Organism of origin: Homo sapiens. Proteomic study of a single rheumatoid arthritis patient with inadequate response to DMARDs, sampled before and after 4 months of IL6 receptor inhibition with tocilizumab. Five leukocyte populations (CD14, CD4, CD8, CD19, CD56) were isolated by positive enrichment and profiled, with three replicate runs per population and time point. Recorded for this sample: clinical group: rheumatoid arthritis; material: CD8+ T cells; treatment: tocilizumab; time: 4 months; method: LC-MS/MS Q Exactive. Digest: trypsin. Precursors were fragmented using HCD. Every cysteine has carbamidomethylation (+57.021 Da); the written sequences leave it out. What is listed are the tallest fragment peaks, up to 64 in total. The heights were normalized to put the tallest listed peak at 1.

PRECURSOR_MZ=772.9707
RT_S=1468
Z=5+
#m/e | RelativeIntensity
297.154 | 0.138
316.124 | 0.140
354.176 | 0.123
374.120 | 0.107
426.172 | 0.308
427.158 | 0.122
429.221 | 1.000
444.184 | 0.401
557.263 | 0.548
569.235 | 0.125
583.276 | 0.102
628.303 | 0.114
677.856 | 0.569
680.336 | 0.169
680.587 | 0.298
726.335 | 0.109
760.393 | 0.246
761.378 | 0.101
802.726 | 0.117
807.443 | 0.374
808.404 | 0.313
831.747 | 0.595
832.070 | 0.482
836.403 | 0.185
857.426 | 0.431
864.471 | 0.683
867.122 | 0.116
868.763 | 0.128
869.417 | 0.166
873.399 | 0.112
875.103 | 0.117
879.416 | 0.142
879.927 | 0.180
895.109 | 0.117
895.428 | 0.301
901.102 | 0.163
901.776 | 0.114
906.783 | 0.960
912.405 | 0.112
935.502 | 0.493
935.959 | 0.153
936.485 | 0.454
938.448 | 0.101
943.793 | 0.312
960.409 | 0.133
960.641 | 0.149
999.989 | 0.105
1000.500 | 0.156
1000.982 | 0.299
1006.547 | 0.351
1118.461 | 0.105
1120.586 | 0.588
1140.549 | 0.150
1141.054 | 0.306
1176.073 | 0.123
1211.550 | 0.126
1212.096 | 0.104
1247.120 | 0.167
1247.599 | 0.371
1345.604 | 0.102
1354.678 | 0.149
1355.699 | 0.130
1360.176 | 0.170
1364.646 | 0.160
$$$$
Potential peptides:
- NNSQIASGQNQPQAAAGSHQLSMGQ[+0.9840]PHNAAGPSPHTLR (30%)
- NNSQIASGQNQPQAAAGSHQLSMGQPHNAAGPSPHTLR isolated at M+1 (20%)
- NNSQIASGQNQPQ[+0.9840]AAAGSHQLSMGQPHNAAGPSPHTLR (10%)
- NNSQIASGQN[+0.9840]QPQAAAGSHQLSMGQPHNAAGPSPHTLR (10%)
Identified fragments (best match):
ion	m/z
y7	807.443
y8	864.471
y9	935.502
y10	1006.547
y11	1120.586
y13	1354.678
y13²⁺	677.856
y16²⁺	836.403
y17²⁺	879.927
y19²⁺	1000.500
y22²⁺	1141.054
y24²⁺	1212.096
y24³⁺	808.404
y25²⁺	1247.599
y25³⁺	832.070
y27²⁺	1360.176
b3	316.124
b4	444.184
b5	557.263
b6	628.303
b4-H2O	426.172
b4-NH3	427.158
int PQA	297.154
int QPQ	354.176